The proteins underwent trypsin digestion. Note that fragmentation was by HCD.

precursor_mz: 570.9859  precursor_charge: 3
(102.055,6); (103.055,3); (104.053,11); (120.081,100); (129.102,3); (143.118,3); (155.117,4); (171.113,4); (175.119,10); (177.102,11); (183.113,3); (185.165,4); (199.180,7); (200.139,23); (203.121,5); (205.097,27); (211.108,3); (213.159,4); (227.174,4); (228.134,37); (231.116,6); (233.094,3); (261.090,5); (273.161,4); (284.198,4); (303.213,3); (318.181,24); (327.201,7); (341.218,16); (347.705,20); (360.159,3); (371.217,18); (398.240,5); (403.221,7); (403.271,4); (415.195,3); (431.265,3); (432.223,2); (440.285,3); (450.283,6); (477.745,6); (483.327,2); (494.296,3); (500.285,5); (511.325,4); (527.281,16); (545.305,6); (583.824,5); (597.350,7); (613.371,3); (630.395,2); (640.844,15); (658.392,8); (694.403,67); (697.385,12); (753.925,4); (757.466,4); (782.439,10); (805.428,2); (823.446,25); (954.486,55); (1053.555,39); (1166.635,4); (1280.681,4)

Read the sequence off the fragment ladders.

For the precursor at m/z 570.9859 in charge state 3+, the neutral mass is 1709.936 Da.

y series from the C-terminal end, starting value H2O + H+ (19.018):
y1 175.119: +156.101 = R
y2 303.213: +128.094 = K
y3 450.283: +147.070 = F
y4 597.350: +147.067 = F
y5 694.403: +97.053 = P
y6 823.446: +129.043 = E
y7 954.486: +131.040 = M
y8 1053.555: +99.069 = V
y9 1166.635: +113.080 = L/I
y10 1280.681: +114.046 = N
Delta (MH+ - last y): 430.26 = residues left unassigned

From the N-terminus, the b series, with one proton (1.007) as its origin:
b2 205.097: +204.090 = possibly F + G (order not shown)
b3 318.181: +113.084 = L/I
b4 431.265: +113.084 = L/I
b5 545.305: +114.040 = N
b6 658.392: +113.087 = L/I
b7 757.466: +99.074 = V

Combined: <gap 204.090>LLNLVMEPFFKR. These steps give only the mass of each gap. Any L could be I.

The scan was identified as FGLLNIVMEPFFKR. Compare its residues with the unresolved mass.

Gap 204.090 -> FG (204.090)
The whole peptide comes to 1709.933 Da, against 1709.936 measured.

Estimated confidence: confident, 99%
Fragment matches:
102.055 → imm E
104.053 → imm M
120.081 → imm F
143.118 → int. GL-CO
171.113 → int. GL
175.119 → y1
177.102 → a2
185.165 → int. IV-CO
199.180 → int. LL-CO
200.139 → int. LN-CO
203.121 → int. VM-CO
205.097 → b2
213.159 → int. IV
227.174 → int. LL
228.134 → int. LN
231.116 → int. VM
233.094 → int. ME-CO
261.090 → int. ME
284.198 → int. GLL
303.213 → y2
318.181 → b3
327.201 → int. NIV
341.218 → int. LLN
347.705 → y5^2+
360.159 → int. VME
398.240 → int. GLLN
403.221 → y6-H2O^2+
403.271 → a4
431.265 → b4
440.285 → int. LNIV
450.283 → y3
477.745 → y7^2+
527.281 → y8^2+
545.305 → b5
583.824 → y9^2+
597.350 → y4
630.395 → a6
640.844 → y10^2+
658.392 → b6
694.403 → y5
697.385 → y11^2+
753.925 → y12^2+
757.466 → b7
782.439 → y13^2+
805.428 → y6-H2O
823.446 → y6
954.486 → y7
1053.555 → y8
1166.635 → y9
1280.681 → y10